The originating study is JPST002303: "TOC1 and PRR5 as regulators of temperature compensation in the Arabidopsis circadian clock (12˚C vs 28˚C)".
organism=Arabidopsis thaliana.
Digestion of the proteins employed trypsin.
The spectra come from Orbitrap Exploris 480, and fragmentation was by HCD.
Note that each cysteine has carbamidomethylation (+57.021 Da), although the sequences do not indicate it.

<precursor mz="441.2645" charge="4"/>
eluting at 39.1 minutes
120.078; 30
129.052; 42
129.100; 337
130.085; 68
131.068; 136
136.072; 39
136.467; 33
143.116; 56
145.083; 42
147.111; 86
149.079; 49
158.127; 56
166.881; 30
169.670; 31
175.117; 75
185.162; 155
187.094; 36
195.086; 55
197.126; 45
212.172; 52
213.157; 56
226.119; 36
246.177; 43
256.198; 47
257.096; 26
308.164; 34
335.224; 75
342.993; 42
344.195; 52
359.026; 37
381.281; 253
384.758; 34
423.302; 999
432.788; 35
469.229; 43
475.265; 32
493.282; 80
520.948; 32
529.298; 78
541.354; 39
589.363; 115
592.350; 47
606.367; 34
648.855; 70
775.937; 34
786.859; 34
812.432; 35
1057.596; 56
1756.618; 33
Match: VLGKGHLPENKPFVVK
Est. probability: 90%
Other possibilities: none
Error: -0.7 ppm | Share of listed intensity explained: 27% | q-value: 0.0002 | Measured neutral mass: 1761.029 Da
Fragment assignments: imm. F (120.078), y1-H2O (129.100), y1-NH3 (130.085), y1 (147.111), a2 (185.162), b2 (213.157), y2 (246.177), y9^2 (529.298), y5 (589.363), b6 (592.350), y9 (1057.596)